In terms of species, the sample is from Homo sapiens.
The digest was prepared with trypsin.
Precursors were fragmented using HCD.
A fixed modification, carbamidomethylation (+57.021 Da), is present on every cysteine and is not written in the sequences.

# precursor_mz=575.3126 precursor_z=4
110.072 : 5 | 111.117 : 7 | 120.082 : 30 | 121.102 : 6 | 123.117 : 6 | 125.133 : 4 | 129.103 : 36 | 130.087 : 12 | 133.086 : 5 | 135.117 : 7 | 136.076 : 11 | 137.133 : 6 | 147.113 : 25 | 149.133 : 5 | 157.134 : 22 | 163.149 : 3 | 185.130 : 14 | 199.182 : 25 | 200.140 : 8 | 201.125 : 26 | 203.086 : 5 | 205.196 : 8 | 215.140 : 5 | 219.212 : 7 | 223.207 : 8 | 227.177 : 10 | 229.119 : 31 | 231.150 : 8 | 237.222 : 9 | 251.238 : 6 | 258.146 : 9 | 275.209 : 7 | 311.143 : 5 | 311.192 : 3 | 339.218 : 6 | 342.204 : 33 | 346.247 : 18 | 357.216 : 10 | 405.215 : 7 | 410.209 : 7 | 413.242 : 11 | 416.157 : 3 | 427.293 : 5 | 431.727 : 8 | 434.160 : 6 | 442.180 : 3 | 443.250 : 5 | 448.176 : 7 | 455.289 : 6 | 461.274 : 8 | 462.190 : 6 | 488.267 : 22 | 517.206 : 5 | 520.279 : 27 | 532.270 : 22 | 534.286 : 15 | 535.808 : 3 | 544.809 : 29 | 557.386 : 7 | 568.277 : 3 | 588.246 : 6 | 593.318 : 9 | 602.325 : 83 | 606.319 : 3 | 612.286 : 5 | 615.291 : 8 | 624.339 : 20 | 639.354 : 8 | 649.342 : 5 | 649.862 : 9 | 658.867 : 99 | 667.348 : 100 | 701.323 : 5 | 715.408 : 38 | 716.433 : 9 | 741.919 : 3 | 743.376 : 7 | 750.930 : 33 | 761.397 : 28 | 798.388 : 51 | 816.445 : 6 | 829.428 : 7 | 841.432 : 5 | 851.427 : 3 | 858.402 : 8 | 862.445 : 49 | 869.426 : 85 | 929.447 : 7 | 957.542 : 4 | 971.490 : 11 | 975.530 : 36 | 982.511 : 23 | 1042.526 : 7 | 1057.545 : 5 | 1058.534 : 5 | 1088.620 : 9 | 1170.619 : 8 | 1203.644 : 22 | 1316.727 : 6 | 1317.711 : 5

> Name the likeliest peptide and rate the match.
1. KEVYFMAIIDILTHYDAKK, probability 99%

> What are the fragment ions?
H immonium 110.07 | F immonium 120.08 | y1-H2O 129.10 | y1-NH3 130.09 | Y immonium 136.08 | y1 147.11 | int(AI-CO) 157.13 | int(AI) 185.13 | int(II-CO) 199.18 | int(AK) 200.14 | int(EV-CO) 201.13 | int(MA) 203.09 | int(LT) 215.14 | int(II) 227.18 | int(EV) 229.12 | b2 258.15 | y2 275.21 | int(YF) 311.14 | int(IID) 342.20 | y3 346.25 | b3 357.22 | int(VYF) 410.21 | int(AIID) 413.24 | int(HYD) 416.16 | y7 2+ 431.73 | int(YFM) 442.18 | int(DILT) 443.25 | int(IIDI) 455.29 | y4 461.27 | y8 2+ 488.27 | int(THYD) 517.21 | b4 520.28 | y9-H2O 2+ 535.81 | y9 2+ 544.81 | y10-H2O 2+ 593.32 | y10 2+ 602.33 | y5 624.34 | a5 639.35 | b5-H2O 649.34 | y11-H2O 2+ 649.86 | y11 2+ 658.87 | b5 667.35 | y12 2+ 715.41 | y13-H2O 2+ 741.92 | y13 2+ 750.93 | y6 761.40 | b6 798.39 | y14 2+ 816.45 | a7 841.43 | y7 862.45 | b7 869.43 | y8 975.53 | b8 982.51 | y9 1088.62 | y10 1203.64 | y11 1316.73

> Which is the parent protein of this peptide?
Phosphatidylinositol 5-phosphate 4-kinase type-2 alpha (PIP4K2A, P48426), residues 350 to 368.

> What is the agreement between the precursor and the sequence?
Expected m/z 575.3105; deviation +3.6 ppm.

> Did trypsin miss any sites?
Uncut after K1 and K18; total 2.